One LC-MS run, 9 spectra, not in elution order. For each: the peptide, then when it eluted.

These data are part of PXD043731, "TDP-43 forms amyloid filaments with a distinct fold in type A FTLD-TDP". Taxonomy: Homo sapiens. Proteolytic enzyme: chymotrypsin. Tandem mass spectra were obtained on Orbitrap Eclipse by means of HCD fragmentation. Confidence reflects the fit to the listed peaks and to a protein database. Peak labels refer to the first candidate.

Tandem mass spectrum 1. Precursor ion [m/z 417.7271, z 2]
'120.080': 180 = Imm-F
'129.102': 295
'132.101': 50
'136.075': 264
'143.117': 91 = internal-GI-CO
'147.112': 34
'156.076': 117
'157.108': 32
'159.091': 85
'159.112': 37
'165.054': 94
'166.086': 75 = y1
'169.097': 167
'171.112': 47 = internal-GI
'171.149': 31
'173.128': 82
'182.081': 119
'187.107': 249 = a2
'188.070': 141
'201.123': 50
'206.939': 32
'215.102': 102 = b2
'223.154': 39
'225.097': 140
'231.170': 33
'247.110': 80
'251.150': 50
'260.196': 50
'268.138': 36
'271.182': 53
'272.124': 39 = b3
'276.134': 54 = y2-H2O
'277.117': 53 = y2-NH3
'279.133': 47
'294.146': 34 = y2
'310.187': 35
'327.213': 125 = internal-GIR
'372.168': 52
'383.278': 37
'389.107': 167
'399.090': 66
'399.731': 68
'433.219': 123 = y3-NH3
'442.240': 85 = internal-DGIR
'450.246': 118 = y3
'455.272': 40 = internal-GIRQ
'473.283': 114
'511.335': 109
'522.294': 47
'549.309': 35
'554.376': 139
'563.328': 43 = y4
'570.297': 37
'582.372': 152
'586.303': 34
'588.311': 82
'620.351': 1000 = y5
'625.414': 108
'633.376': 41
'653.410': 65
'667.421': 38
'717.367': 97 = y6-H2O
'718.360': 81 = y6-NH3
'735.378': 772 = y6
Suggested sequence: VDGIRQF, confident
RT (min): 39.9

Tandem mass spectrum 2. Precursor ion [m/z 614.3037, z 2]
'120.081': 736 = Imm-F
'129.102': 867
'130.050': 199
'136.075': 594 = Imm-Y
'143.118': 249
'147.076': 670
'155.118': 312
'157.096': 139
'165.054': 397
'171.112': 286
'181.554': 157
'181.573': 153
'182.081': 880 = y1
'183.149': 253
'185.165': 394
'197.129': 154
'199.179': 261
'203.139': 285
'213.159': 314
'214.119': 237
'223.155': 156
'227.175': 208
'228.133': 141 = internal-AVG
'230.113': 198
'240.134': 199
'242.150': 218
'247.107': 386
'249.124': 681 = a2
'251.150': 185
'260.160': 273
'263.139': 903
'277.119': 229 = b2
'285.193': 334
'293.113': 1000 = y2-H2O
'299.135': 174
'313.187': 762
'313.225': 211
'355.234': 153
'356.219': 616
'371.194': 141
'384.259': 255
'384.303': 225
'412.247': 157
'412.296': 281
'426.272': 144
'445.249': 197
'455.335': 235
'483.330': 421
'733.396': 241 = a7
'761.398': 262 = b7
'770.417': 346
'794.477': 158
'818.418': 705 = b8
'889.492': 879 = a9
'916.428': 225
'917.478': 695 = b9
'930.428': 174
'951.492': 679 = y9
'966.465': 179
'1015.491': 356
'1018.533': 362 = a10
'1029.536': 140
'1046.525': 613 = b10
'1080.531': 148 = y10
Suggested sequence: FEGTRAVGVEY, confident
RT (min): 47.4

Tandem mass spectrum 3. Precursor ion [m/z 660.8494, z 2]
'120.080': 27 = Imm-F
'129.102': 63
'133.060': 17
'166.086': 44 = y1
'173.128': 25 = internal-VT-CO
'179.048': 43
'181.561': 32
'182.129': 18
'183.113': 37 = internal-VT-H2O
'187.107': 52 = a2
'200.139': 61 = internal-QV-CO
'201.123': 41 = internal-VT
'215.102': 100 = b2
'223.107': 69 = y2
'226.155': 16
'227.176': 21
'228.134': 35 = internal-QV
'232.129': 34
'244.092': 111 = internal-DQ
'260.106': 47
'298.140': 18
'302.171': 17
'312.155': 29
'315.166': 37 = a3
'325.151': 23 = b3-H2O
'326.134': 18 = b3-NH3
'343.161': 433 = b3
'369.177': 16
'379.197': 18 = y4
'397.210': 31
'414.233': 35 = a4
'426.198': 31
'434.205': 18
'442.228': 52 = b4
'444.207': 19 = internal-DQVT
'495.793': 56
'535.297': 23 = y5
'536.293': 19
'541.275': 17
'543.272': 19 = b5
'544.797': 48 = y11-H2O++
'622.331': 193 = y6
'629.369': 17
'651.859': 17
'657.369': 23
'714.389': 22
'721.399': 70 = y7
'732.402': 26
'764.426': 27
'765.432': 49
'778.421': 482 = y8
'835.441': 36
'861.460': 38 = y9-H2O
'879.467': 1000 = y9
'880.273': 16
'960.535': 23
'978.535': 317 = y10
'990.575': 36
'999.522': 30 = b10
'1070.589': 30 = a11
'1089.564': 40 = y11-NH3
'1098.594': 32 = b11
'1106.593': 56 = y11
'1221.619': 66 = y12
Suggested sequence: VDQVTGVSRGVGF, confident
RT (min): 55.8

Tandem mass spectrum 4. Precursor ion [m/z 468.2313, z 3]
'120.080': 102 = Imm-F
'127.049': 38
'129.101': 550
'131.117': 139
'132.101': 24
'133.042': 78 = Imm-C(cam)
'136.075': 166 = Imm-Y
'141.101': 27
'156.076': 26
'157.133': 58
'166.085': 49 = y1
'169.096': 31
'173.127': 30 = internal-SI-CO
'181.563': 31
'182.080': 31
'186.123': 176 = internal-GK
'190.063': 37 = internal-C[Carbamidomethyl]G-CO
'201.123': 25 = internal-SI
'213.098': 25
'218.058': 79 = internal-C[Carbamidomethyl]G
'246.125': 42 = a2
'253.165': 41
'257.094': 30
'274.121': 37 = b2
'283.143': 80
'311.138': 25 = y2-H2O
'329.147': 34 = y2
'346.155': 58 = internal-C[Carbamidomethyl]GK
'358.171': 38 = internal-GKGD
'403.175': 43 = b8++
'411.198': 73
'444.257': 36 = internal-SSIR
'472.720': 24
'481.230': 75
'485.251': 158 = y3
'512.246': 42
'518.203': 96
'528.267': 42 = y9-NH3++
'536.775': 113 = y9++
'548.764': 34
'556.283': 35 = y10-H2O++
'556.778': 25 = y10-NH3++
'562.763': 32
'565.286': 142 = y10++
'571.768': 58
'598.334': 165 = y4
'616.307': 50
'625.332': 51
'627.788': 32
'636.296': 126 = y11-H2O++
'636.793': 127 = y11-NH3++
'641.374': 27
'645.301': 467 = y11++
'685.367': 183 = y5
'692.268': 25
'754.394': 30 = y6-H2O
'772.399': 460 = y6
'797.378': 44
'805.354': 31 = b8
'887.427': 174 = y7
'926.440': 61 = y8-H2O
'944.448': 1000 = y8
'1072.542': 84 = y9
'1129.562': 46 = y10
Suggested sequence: LC[Carbamidomethyl]GKGDSSIRYF, confident
RT (min): 45.9

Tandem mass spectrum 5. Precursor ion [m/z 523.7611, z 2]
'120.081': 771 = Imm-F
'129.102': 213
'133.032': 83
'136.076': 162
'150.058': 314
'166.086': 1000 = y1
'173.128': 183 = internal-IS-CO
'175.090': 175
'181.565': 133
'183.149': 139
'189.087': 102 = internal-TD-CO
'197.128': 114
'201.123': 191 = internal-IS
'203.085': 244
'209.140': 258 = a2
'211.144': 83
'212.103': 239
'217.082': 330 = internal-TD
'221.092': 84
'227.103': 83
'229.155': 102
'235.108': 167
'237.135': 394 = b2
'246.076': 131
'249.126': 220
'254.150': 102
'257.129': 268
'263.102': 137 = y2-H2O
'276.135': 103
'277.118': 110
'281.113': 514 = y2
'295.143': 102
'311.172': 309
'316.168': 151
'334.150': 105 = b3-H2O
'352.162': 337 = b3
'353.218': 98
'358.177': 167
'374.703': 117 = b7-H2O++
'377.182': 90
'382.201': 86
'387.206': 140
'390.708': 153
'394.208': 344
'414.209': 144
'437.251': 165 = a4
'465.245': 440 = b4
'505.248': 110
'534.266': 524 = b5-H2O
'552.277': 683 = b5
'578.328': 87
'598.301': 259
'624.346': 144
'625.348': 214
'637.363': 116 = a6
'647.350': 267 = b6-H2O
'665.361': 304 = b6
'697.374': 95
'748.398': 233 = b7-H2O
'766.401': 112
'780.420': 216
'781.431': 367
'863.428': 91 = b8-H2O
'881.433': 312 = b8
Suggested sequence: HVDISLTDF, confident
RT (min): 85.3

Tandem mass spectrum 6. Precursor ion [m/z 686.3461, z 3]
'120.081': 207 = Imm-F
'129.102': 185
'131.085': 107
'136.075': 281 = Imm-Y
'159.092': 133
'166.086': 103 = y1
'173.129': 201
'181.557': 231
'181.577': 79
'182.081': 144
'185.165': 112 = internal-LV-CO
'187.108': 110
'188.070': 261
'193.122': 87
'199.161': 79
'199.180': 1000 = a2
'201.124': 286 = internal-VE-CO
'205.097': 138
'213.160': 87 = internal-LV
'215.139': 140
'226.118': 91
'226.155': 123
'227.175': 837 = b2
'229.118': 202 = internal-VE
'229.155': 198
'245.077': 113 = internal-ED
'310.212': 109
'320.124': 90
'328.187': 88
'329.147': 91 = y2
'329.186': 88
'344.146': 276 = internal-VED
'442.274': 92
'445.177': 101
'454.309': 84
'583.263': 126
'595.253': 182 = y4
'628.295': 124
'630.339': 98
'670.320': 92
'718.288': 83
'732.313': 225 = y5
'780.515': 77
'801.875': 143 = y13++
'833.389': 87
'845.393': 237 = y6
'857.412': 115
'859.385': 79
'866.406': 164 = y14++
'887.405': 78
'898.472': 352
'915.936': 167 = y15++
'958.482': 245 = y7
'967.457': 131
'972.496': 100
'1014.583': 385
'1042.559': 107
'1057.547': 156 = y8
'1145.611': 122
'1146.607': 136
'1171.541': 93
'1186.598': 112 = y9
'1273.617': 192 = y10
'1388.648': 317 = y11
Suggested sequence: ILVEDVDSEVILHHEYF, confident
RT (min): 101.3

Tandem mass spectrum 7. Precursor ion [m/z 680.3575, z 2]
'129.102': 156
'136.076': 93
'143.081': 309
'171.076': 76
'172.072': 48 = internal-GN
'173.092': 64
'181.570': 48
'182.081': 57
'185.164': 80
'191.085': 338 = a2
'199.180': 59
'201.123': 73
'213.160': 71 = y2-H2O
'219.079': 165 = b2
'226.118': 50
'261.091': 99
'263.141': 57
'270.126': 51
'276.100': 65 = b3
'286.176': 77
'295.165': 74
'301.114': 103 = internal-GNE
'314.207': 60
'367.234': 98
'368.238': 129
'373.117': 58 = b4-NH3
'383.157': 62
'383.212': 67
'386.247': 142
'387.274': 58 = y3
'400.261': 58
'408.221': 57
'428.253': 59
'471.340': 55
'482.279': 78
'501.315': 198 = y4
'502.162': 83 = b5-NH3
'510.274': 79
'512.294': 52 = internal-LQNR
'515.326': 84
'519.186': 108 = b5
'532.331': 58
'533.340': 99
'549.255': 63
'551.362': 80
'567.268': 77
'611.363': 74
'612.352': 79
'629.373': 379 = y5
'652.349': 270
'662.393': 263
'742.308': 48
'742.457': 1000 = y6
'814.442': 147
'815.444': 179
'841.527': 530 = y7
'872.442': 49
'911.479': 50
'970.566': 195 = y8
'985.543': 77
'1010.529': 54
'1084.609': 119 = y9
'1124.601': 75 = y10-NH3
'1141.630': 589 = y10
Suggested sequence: SMGNEVLQNRVL, confident
RT (min): 64.1

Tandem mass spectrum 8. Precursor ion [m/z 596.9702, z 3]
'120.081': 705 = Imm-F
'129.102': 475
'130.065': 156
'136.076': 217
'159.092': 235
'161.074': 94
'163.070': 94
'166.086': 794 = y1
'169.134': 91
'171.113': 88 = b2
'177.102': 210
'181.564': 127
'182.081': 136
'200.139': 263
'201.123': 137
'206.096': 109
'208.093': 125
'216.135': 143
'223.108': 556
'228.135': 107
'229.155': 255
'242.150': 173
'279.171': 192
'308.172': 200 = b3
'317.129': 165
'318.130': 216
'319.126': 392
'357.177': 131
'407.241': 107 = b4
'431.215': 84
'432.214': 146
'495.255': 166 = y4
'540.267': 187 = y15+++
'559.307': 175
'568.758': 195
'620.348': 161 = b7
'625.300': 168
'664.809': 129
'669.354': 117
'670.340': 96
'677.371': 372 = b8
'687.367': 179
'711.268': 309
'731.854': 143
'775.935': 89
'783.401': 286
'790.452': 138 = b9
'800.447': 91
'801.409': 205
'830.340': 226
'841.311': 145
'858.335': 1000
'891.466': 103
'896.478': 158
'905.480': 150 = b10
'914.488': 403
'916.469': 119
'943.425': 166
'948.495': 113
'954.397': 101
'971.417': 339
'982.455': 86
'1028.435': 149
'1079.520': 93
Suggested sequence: LGHVGGVGIDM[Oxidation]EISKNF, confident
RT (min): 72.4

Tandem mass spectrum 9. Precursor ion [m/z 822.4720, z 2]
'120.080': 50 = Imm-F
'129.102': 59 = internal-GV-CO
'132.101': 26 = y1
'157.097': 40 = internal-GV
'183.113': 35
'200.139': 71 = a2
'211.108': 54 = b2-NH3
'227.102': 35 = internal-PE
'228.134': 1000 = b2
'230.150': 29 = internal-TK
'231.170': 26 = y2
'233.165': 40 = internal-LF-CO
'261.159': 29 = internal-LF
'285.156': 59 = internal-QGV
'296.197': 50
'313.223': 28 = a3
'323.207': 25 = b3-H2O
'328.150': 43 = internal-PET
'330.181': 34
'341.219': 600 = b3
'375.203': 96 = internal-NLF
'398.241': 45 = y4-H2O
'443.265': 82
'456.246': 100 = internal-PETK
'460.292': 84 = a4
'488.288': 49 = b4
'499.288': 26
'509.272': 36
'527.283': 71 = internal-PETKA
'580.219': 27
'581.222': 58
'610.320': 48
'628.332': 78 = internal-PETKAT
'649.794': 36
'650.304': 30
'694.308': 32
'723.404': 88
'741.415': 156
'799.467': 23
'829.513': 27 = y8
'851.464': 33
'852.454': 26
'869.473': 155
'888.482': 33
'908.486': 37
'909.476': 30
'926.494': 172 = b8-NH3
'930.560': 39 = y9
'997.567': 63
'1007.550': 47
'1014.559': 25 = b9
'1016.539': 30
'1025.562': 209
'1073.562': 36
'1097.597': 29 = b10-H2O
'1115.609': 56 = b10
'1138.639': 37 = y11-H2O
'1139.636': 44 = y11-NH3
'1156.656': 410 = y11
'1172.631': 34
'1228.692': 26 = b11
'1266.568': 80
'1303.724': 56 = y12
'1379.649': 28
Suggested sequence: INLFPETKATIQGVL, confident
RT (min): 102.5